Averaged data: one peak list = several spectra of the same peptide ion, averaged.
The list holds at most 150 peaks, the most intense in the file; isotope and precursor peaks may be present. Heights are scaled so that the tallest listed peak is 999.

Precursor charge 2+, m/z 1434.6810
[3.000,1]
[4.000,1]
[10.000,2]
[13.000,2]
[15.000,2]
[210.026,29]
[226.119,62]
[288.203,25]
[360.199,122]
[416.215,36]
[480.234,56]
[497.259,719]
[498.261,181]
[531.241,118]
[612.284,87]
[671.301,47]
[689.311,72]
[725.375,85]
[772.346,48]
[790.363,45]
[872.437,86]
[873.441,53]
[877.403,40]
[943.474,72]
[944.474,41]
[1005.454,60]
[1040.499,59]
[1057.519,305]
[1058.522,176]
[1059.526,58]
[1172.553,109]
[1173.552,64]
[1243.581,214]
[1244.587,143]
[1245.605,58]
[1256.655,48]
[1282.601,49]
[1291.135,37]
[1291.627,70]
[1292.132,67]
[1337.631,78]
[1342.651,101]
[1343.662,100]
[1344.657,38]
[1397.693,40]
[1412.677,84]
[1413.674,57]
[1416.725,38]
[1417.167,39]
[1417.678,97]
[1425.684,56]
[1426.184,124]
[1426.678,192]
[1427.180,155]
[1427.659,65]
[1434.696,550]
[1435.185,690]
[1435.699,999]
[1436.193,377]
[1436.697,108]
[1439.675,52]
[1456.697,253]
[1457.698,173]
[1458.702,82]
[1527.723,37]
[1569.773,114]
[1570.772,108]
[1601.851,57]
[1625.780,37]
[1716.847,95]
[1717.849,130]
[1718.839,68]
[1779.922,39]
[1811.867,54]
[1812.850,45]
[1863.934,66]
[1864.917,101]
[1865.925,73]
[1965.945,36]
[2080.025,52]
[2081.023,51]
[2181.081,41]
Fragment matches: y3+ = 360.199 | b4+ = 416.215 | y4-NH3+ = 480.234 | y4+ = 497.259 | y4+ 13C = 498.261 | b5+ = 531.241 | y5+ = 612.284 | b7-H2O+ = 671.301 | b7+ = 689.311 | y6+ = 725.375 | b8-H2O+ = 772.346 | b8+ = 790.363 | y7+ = 872.437 | y7+ 13C = 873.441 | y8+ = 943.474 | y8+ 13C = 944.474 | b10+ = 1005.454 | y9-NH3+ = 1040.499 | y9+ = 1057.519 | y9+ 13C = 1058.522 | y9+ 13C2 = 1059.526 | y10+ = 1172.553 | y10+ 13C = 1173.552 | y11+ = 1243.581 | y11+ 13C = 1244.587 | y11+ 13C2 = 1245.605 | y23++ = 1291.135 | y23++ 13C = 1291.627 | y23++ 13C2 = 1292.132 | y12+ = 1342.651 | y12+ 13C = 1343.662 | y12+ 13C2 = 1344.657 | b13+ = 1412.677 | b13+ 13C = 1413.674 | parent-H2O++ = 1425.684 | parent-NH3++ = 1426.184 | parent-NH3++ 13C = 1426.678 | parent-NH3++ 13C2 = 1427.180 | parent-NH3++ 13C3 = 1427.659 | parent++ = 1434.696 | parent++ 13C = 1435.185 | parent++ 13C2 = 1435.699 | parent++ 13C3 = 1436.193 | y13-NH3+ = 1439.675 | y13+ = 1456.697 | y13+ 13C = 1457.698 | y13+ 13C2 = 1458.702 | y14+ = 1569.773 | y14+ 13C = 1570.772 | b15+ = 1625.780 | y15+ = 1716.847 | y15+ 13C = 1717.849 | y15+ 13C2 = 1718.839 | b17+ = 1811.867 | b17+ 13C = 1812.850 | y16+ = 1863.934 | y16+ 13C = 1864.917 | y16+ 13C2 = 1865.925
Candidates:
#1 TADKDSATSQFFINVADNAFLDHGQR 99%
PTMs: none
Calculated monoisotopic mass: 2867.3474 Da
Bond coverage: 19 of 25
From protein: Peptidyl-prolyl cis-trans isomerase A (ppiA, P0AFL3)
Protein positions: 117-142
Species: Escherichia coli
Order taken from the database: T1-D3, S6-A7, S9-Q10, G24-R26

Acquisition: The sample analysed here came from Escherichia coli. Precursors were fragmented using HCD.